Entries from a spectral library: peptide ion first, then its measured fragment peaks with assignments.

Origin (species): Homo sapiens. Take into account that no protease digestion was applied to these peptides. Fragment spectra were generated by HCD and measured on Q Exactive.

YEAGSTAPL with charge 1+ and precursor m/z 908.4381
64.892: I = 7
70.066: I = 14 <imm. P>
72.081: I = 8
73.066: I = 26
75.045: I = 9
84.081: I = 8
86.097: I = 19 <imm. L/I>
120.081: I = 9
122.082: I = 8
129.091: I = 12
129.102: I = 28
132.102: I = 9 <y1>
136.076: I = 14 <imm. Y>
145.050: I = 7
147.102: I = 100
183.065: I = 8
219.086: I = 8
221.139: I = 15
229.155: I = 55 <y2>
243.134: I = 7
249.123: I = 7
255.123: I = 8
277.118: I = 20
281.111: I = 6
291.143: I = 7
293.112: I = 12 <b2>
299.136: I = 10
300.191: I = 6 <y3>
347.171: I = 5
348.155: I = 6
364.152: I = 14 <b3>
370.172: I = 11
388.187: I = 7
410.166: I = 7
421.171: I = 7 <b4>
424.272: I = 10
428.253: I = 6
428.752: I = 6
447.188: I = 7
462.198: I = 6
463.190: I = 5
481.205: I = 11
488.273: I = 8 <y5>
492.214: I = 5
499.215: I = 10
517.230: I = 6
524.314: I = 70
524.822: I = 32
534.221: I = 5
555.224: I = 5
563.247: I = 7
573.233: I = 23
580.783: I = 10
581.285: I = 6
591.242: I = 14 <b6-H2O>
609.252: I = 7 <b6>
617.257: I = 8
644.266: I = 22
652.290: I = 9 <a7>
662.278: I = 22 <b7-H2O>
680.291: I = 17 <b7>
701.382: I = 12
772.424: I = 12
917.449: I = 6
Conf.: confident

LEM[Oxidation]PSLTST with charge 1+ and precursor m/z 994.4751
70.066: I = 4 <imm. P>
72.081: I = 11
73.066: I = 29
75.045: I = 9
84.082: I = 4
86.097: I = 12 <imm. L/I>
104.071: I = 4
120.048: I = 5
122.081: I = 8
129.091: I = 4
129.103: I = 8
131.070: I = 8
145.086: I = 4
147.102: I = 100
149.081: I = 8
203.127: I = 8
219.086: I = 4
223.118: I = 5
243.134: I = 7 <b2>
255.121: I = 4
267.134: I = 5
277.086: I = 6
280.166: I = 6 <int. PSL-H2O>
291.144: I = 4
295.176: I = 5
298.176: I = 10 <int. PSL>
364.117: I = 10
367.232: I = 5
381.212: I = 10
390.169: I = 25 <b3>
399.225: I = 13 <int. PSLT>
438.154: I = 11
458.235: I = 4
468.244: I = 5
479.199: I = 5
480.197: I = 6
486.254: I = 5 <int. PSLTS>
508.800: I = 5
512.191: I = 15
535.326: I = 6
535.831: I = 5
546.263: I = 4 <a5>
556.242: I = 7 <b5-H2O>
569.292: I = 8
574.254: I = 8 <b5>
587.307: I = 10 <y6-H2O>
605.315: I = 68 <y6>
623.340: I = 11 <b6-CH4SO>
641.343: I = 5
659.341: I = 4 <a6>
669.326: I = 9 <b6-H2O>
670.340: I = 4
687.338: I = 15 <b6>
688.350: I = 8 <y7-CH4SO>
724.386: I = 5 <b7-CH4SO>
752.349: I = 12 <y7>
770.377: I = 9 <b7-H2O>
788.386: I = 13 <b7>
857.401: I = 5 <b8-H2O>
875.421: I = 4 <b8>
930.484: I = 8 <precursor-CH4SO>
1007.516: I = 7
1016.576: I = 16
1030.553: I = 5
Conf.: confident